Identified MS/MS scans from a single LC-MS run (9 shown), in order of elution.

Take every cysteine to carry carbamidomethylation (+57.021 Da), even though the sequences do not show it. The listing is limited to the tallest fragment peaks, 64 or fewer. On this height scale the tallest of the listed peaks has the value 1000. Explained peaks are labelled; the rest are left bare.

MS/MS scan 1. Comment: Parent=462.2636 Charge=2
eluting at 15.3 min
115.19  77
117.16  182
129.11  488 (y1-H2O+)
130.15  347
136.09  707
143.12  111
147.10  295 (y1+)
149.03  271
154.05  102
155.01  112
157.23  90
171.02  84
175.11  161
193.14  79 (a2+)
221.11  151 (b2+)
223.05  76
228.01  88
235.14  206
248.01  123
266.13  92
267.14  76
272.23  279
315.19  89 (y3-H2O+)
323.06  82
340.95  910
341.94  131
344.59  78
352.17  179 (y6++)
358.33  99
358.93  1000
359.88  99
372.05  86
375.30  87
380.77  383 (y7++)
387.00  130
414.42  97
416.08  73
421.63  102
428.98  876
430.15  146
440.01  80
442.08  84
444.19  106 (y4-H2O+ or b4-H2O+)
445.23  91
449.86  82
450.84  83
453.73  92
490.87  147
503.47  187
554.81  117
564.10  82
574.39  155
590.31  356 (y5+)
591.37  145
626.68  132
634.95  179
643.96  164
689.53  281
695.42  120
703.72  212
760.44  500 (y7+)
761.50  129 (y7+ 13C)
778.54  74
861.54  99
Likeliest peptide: YGIKESVK 0.99

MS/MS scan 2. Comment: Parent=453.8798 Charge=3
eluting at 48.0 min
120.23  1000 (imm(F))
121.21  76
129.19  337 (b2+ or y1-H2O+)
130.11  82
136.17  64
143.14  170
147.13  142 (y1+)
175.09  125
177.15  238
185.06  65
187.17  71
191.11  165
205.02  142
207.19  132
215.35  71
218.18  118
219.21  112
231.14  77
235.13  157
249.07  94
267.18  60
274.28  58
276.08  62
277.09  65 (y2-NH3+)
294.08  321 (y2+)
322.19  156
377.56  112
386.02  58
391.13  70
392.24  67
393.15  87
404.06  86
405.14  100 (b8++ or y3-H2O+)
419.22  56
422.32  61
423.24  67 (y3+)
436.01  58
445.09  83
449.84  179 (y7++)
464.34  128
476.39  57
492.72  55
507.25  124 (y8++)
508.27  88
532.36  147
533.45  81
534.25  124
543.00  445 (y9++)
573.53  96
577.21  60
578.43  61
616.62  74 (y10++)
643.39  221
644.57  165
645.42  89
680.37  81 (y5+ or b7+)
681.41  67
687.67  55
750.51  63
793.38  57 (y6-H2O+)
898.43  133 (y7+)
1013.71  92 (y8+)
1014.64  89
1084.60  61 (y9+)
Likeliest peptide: AGFADSMEKEFK 0.99

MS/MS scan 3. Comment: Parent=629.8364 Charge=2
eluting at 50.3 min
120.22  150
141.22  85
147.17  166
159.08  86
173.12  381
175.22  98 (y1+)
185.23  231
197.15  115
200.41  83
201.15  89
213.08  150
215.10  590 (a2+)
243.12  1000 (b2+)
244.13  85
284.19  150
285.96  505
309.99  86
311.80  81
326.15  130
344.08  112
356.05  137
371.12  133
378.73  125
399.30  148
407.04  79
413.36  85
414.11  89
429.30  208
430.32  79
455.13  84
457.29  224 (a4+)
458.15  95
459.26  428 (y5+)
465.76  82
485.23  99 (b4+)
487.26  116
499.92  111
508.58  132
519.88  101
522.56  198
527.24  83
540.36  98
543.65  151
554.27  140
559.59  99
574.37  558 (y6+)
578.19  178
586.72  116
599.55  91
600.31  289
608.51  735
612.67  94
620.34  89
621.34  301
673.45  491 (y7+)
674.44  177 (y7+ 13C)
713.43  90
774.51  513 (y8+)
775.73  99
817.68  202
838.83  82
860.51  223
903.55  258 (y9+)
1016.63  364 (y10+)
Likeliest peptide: LELETVDGGVAR 0.99

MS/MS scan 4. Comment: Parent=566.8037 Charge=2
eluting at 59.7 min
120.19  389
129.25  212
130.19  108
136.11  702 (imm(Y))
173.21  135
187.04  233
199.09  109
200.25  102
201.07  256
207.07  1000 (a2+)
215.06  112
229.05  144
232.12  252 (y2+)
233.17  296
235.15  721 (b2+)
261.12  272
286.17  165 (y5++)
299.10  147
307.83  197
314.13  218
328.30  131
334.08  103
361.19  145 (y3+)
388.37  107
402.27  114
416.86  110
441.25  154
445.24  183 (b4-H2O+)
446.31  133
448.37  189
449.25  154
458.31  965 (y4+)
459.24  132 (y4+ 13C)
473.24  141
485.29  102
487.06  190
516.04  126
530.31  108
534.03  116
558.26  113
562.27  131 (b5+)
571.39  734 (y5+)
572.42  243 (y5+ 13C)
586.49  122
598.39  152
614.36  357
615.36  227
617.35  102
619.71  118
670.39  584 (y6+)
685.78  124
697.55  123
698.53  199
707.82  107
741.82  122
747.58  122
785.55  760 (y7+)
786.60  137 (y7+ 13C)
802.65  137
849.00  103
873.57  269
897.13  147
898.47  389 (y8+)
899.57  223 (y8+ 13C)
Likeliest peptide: AYLDVLPEGR 0.99

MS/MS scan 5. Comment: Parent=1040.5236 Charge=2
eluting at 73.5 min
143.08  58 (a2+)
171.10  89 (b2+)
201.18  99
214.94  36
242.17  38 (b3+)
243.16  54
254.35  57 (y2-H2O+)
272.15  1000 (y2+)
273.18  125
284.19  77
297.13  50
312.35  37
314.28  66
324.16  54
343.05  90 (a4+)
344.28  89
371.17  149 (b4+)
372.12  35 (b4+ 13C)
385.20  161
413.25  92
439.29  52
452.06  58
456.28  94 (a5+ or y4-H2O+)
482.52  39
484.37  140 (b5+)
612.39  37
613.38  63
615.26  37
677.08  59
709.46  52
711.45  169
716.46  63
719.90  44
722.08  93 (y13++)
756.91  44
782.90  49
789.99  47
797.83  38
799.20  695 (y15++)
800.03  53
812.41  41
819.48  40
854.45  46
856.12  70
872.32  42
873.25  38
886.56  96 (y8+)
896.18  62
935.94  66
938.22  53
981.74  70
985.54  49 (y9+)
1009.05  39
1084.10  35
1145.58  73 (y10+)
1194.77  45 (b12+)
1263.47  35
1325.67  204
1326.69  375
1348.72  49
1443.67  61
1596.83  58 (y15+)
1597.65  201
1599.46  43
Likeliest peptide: VAAELPGPSLCVPTDVSDPR 0.90

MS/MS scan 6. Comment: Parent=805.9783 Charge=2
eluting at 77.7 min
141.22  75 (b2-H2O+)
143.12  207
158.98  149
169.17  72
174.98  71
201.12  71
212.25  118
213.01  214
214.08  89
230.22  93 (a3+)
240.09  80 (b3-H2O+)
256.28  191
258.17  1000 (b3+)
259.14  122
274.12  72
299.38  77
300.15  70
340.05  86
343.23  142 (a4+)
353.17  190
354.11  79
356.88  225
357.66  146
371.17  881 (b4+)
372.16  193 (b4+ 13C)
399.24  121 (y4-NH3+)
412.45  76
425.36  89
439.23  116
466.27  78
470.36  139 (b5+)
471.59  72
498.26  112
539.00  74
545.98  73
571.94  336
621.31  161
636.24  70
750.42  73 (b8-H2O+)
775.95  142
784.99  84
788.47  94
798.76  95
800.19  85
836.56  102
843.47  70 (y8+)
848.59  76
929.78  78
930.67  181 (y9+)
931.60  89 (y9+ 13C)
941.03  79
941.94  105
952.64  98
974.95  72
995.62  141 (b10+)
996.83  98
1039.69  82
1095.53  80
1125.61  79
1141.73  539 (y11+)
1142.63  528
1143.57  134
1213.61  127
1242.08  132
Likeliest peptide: SAVIVPNSNLISGIVK 0.90

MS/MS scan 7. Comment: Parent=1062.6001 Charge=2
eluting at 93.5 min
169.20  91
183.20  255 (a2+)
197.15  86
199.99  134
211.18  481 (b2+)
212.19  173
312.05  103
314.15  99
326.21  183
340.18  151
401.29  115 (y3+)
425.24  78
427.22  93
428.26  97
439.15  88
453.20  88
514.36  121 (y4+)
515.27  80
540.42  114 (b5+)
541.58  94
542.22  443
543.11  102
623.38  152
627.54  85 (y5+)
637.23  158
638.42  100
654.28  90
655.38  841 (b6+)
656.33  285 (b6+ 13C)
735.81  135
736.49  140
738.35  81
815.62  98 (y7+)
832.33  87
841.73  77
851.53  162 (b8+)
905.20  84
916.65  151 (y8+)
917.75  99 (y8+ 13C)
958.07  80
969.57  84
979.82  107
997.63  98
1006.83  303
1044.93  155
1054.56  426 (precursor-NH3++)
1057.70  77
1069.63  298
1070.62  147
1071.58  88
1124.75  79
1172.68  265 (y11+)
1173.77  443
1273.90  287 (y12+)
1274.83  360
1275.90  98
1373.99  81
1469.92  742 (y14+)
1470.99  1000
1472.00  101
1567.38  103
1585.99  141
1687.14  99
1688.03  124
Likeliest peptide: LPIDTDPVTGAQTTSILLLR 0.99

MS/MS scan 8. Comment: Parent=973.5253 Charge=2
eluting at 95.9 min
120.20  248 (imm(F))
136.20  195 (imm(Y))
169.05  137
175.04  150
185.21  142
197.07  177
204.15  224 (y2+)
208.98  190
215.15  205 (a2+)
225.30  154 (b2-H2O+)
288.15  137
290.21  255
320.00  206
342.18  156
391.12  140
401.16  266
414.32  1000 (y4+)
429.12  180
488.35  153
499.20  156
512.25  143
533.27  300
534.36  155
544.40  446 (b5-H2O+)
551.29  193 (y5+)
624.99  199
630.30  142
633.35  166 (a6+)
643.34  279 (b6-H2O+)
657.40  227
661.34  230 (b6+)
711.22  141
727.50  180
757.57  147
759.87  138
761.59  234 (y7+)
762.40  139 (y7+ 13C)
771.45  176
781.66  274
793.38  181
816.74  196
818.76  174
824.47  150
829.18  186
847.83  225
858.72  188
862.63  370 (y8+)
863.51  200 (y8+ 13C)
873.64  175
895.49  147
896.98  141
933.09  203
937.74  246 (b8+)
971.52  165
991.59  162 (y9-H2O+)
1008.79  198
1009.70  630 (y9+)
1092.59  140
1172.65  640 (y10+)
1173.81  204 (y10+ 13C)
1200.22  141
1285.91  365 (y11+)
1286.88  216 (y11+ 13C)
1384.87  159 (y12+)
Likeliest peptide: ELGFDVLYFTPIHPIGK 0.99

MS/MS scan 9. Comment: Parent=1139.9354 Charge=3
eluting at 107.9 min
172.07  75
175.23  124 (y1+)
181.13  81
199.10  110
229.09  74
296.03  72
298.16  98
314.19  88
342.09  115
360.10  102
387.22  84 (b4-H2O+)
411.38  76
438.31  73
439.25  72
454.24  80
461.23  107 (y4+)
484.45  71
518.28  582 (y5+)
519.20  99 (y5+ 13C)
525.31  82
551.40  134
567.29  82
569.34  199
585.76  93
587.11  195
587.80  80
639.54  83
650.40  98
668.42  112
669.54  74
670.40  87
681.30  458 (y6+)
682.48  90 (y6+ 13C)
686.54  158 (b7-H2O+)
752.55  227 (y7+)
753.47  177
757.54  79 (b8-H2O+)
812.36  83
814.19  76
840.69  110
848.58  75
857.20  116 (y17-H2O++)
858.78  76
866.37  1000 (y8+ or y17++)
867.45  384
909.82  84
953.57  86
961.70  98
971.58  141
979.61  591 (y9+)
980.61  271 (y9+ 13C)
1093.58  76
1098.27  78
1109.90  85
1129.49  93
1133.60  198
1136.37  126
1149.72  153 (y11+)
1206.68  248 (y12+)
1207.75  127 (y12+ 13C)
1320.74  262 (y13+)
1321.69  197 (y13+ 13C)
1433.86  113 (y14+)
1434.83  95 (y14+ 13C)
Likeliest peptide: TTTTSLVATLLDAGNLDPTVINGGIINAYGTNAR 0.90

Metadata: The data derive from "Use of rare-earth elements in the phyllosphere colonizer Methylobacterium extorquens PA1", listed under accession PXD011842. The sample was prepared from Methylorubrum extorquens PA1. Sample details: strain: PA1; material: bacterial cells. The peptides come from proteins digested with trypsin. Peptides were fragmented with HCD and the spectra were recorded on Orbitrap Fusion. MS2 resolution: low (0.5 m/z tolerance).